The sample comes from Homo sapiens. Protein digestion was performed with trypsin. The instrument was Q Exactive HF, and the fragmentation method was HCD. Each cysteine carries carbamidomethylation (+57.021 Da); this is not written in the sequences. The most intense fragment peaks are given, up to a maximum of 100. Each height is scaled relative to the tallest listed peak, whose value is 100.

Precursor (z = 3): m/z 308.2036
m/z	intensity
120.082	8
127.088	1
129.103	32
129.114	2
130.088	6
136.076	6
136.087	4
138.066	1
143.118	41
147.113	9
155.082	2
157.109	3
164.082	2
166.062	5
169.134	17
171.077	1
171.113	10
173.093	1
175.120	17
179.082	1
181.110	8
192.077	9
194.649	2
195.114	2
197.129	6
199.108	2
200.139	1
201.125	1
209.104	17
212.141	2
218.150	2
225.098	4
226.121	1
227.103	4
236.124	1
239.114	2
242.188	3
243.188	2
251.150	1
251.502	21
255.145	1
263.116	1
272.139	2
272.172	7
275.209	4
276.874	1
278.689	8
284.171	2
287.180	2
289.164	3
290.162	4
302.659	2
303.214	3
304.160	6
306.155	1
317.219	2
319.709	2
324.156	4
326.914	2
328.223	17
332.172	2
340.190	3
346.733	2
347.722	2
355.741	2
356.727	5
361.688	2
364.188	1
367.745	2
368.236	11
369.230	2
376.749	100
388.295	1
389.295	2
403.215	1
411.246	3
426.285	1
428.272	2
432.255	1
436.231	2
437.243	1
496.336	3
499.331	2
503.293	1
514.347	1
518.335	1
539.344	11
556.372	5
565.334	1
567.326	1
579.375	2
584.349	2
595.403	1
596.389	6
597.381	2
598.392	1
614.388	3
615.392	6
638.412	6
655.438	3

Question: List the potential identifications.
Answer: AVPVKRPR - very high, 99%

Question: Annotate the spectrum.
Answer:
129.114: immonium R
143.118: a2
157.109: y1-H2O
169.134: internal-VP-CO
171.113: b2
175.120: y1
197.129: internal-VP
251.502: y6^3
255.145: y2-NH3
272.172: y2
278.689: y4^2
319.709: y5-NH3^2
328.223: y5^2
368.236: y6-NH3^2
376.749: y6^2
411.246: y3-NH3
426.285: y7^2
428.272: y3
539.344: y4-NH3
556.372: y4
638.412: y5-NH3
655.438: y5